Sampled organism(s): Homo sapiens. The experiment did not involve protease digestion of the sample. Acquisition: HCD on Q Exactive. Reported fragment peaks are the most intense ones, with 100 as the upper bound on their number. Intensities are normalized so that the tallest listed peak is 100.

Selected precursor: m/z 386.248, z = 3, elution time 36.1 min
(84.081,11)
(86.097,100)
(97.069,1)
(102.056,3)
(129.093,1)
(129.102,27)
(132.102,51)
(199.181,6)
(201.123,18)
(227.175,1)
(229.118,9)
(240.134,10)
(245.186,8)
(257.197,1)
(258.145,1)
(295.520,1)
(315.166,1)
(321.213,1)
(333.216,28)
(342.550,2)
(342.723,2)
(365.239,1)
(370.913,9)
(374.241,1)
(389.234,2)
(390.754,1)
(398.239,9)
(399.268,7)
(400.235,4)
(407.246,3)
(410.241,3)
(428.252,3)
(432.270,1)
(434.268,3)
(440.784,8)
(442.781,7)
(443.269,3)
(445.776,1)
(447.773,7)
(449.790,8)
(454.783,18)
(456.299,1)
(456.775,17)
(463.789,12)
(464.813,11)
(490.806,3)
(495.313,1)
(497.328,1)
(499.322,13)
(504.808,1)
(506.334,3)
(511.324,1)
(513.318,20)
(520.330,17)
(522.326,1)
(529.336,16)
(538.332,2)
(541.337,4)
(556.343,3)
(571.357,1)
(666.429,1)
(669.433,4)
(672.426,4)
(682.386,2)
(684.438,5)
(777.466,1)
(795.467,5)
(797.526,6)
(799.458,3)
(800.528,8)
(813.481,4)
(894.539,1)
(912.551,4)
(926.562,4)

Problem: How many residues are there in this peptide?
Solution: The peptide has 10 residues.

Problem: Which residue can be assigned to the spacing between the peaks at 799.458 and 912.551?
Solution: They sit 113.093 apart, and that matches leucine or isoleucine (L/I) (residue mass 113.084).

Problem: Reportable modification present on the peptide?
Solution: None to report.

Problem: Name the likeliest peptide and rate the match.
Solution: VEKKGEKLIL
Probability: 0.99

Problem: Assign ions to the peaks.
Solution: 84.081: Imm-K-NH3; 86.097: Imm-L/I; 102.056: Imm-E; 132.102: y1; 201.123: a2; 227.175: y2-H2O; 229.118: b2; 240.134: EK-H2O internal; 245.186: y2; 257.197: KK internal; 258.145: EK internal; 315.166: KGE internal; 400.235: b7++; 428.252: GEKL internal; 447.773: b8-H2O++; 456.299: y8-NH3++; 456.775: b8++; 464.813: y8++; 504.808: b9-NH3++; 513.318: b9++; 520.330: y9-H2O++; 529.336: y9++; 672.426: y6; 799.458: b7; 800.528: y7; 894.539: b8-H2O; 912.551: b8

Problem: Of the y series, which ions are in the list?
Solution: y1, y2, y6, y7, y8 and y9.